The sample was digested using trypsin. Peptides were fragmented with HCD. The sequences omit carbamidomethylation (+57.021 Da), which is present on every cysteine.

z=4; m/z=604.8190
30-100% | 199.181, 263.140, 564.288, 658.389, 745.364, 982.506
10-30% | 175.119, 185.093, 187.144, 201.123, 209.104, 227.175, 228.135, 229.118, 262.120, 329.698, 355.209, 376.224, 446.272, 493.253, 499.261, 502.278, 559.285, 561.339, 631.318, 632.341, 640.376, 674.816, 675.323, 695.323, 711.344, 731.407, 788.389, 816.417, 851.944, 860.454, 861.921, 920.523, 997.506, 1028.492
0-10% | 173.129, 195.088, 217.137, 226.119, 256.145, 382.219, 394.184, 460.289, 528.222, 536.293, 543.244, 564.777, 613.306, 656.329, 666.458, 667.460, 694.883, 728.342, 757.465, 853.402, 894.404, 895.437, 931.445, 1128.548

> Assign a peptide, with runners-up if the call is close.
SPQTEIILLHAGQPWNEFHAK
Probability correct: 99%

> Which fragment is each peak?
185.09: b2; 201.12: y2-NH3; 355.21: y3; 502.28: y4; 543.24: b5; 613.31: y5-H2O; 631.32: y5; 656.33: b6; 694.88: b13²⁺; 711.34: y12²⁺; 728.34: y6-NH3; 745.36: y6; 931.45: y7; 1028.49: y8

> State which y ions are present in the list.
y3, y4, y5, y6, y7, y8 and y12.